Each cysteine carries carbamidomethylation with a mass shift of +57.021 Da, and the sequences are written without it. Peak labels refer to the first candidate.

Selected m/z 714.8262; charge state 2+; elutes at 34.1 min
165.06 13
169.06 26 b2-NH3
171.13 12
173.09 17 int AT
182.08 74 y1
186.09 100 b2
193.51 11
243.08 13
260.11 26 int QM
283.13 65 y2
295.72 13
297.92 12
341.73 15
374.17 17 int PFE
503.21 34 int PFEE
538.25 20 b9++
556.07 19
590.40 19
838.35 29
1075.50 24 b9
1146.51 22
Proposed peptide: GQMQKPFEEATY (confidence 0.90)
Modified residues: none; Formula: C63H93N15O21S; Monoisotopic mass: 1427.6391 Da; Error: -0.9 ppm; Share of listed intensity explained: 69%; Cleavages seen: 4 of 11; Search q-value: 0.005; Protein: Peptidyl-prolyl cis-trans isomerase Pin1 (PIN1, Q9SL42); Species: Arabidopsis thaliana; Precursor neutral mass: 1427.638 Da; Peptide ends: one end was not made by the enzyme

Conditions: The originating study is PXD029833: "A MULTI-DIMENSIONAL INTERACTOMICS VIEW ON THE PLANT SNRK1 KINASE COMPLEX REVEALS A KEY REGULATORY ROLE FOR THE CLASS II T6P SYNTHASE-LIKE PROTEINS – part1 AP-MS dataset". The sample comes from Arabidopsis thaliana. Cleaved with trypsin.